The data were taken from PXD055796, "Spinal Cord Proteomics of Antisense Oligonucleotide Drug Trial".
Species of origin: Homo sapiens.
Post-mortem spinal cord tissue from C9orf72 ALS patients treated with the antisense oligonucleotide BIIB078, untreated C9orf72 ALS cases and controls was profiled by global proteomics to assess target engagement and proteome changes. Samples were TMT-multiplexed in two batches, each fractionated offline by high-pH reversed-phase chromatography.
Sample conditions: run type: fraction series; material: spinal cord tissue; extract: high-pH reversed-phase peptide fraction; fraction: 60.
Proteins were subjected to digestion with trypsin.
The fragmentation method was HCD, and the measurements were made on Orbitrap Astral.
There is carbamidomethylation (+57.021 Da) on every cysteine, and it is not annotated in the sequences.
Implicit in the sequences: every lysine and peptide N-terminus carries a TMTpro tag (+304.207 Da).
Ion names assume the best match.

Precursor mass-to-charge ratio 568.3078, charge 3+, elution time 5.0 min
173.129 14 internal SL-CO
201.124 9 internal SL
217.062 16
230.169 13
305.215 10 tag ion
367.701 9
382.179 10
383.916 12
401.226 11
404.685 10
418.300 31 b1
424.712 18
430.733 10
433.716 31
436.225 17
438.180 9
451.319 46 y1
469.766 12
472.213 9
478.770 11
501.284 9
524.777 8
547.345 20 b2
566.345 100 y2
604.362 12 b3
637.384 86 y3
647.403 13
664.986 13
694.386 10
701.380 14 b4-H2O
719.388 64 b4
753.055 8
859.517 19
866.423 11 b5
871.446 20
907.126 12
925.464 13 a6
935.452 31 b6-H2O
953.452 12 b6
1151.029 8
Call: LEGDM(+15.99)SLADK
Match confidence: 99%
Modified residues: oxidation on M5; Mass error: -5.2 ppm; Matched intensity: 60%; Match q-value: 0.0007; From protein: Protein AHNAK2 (AHNAK2, Q8IVF2); Protein positions: 2300-2309; Species: Homo sapiens; Precursor neutral mass: 1701.902 Da; Residues whose order the peaks leave open: none